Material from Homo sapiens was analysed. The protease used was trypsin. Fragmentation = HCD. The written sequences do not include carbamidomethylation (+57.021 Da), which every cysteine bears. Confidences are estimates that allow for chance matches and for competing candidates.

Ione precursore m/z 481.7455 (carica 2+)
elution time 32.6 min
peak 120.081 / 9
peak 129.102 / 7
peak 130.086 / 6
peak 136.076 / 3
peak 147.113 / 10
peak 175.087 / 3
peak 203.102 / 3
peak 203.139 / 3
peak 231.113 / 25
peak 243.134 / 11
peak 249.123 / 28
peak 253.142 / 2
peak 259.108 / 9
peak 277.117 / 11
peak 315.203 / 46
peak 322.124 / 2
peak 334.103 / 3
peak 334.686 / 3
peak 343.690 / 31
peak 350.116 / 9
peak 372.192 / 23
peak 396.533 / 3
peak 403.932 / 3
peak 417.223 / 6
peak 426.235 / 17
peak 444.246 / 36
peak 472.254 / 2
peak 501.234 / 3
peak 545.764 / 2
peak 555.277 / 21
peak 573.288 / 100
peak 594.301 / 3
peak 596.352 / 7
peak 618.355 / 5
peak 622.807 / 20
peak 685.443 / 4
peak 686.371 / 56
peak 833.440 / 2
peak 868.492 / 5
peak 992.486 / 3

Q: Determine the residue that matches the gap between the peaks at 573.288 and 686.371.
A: Peak-to-peak difference 113.083; matches leucine or isoleucine (L/I), residue mass 113.084.

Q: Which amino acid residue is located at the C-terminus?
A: Residue: lysine (K).

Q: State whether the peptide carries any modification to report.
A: Affirmative: deamidation on Q4.

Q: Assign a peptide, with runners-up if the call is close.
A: EFIQ[Deamidated]EPAK (99%)

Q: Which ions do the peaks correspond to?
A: 120.08 (Imm-F) | 129.10 (y1-H2O) | 130.09 (y1-NH3) | 147.11 (y1) | 243.13 (IQ[Deamidated] internal) | 249.12 (a2) | 259.11 (b2-H2O) | 277.12 (b2) | 315.20 (y3) | 334.69 (y6-H2O²⁺) | 343.69 (y6²⁺) | 372.19 (b3-H2O) | 417.22 (y7²⁺) | 426.24 (y4-H2O) | 444.25 (y4) | 501.23 (b4-H2O) | 555.28 (y5-H2O) | 573.29 (y5) | 686.37 (y6) | 833.44 (y7)

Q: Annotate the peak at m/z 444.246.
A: m/z 444.246 is y4: the last 4 residues (EPAK), charge 1+.

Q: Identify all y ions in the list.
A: y1, y3, y4, y5, y6 and y7.

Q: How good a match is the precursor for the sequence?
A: Error in ppm: +0.8 (calculated m/z 481.7451).

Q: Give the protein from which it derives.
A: Protein arginine N-methyltransferase 5 (PRMT5, O14744), residues 53 to 60.